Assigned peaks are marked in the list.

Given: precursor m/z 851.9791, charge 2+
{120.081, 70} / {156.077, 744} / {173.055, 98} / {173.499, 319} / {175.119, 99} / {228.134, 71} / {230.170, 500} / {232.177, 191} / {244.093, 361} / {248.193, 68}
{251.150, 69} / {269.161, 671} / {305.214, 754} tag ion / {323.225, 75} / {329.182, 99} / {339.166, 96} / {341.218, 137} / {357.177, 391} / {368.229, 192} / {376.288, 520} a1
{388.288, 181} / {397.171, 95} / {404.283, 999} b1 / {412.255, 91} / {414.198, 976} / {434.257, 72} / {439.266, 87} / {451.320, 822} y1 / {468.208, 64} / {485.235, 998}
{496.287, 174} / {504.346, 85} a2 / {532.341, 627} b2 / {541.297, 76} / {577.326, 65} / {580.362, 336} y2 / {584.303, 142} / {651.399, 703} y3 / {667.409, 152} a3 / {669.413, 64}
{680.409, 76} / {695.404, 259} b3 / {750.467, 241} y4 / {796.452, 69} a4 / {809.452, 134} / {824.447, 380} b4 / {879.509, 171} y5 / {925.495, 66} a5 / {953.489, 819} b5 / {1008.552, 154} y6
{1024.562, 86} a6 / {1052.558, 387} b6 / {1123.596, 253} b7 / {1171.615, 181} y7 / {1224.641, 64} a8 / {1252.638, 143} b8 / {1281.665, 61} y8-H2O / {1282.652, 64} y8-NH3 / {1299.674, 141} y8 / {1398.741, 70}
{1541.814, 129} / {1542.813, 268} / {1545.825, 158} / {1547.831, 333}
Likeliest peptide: (tmtpro)-VQYEEVAEK(tmtpro)
Assignment confidence: 99%
Modified residues: a TMTpro tag on the N-terminus and a TMTpro tag on K9
Elemental formula: C64[13C]14H125N13[15N]4O24
Theoretical neutral mass: 1701.9434 Da
Bonds covered: 8 of 8
Protein: Vacuolar protein sorting-associated protein 52 homolog (Vps52, O55166)
Location: 310-318
Protein's organism: Rattus norvegicus
Precursor neutral mass: 1701.944 Da
Residues the ladder does not order: none

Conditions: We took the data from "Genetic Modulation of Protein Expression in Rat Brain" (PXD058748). The sample was taken from Rattus norvegicus. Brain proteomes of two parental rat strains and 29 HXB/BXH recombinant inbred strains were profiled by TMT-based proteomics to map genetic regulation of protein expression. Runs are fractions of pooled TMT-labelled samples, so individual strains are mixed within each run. The sample: material: whole brain. The digest was prepared with trypsin. Mass spectrometer Orbitrap Fusion, fragmentation HCD.